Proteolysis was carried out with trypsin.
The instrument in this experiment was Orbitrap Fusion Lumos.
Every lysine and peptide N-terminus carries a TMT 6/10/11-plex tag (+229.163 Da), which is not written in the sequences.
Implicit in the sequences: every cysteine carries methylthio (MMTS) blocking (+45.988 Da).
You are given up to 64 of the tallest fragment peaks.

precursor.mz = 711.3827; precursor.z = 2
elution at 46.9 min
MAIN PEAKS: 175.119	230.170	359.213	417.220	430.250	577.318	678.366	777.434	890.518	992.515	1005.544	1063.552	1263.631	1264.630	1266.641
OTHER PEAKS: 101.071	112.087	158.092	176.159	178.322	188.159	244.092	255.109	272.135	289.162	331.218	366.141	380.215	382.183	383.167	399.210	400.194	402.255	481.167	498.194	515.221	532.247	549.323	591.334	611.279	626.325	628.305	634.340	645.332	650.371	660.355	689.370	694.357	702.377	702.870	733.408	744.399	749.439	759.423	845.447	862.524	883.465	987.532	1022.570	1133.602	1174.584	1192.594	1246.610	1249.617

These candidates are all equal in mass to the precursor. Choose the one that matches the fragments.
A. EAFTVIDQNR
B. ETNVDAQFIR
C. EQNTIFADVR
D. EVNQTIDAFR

EAFTVIDQNR (A).

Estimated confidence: very strong, 99%
Annotation:
175.12	y1
289.16	y2
417.22	y3
532.25	y4
645.33	y5
744.40	y6
845.45	y7
992.52	y8
1063.55	y9
359.21	b1
430.25	b2
577.32	b3
678.37	b4
777.43	b5
890.52	b6
1005.54	b7
1133.60	b8
158.09	y1-NH3
272.14	y2-NH3
399.21	y3-H2O
400.19	y3-NH3
515.22	y4-NH3
628.31	y5-NH3
660.36	b4-H2O
759.42	b5-H2O
987.53	b7-H2O
331.22	a1
402.26	a2
549.32	a3
650.37	a4
749.44	a5
862.52	a6
702.38	precursor-H2O 2+
702.87	precursor-NH3 2+
244.09	int DQ
101.07	immonium Q
112.09	immonium R-NH3
230.17	tag ion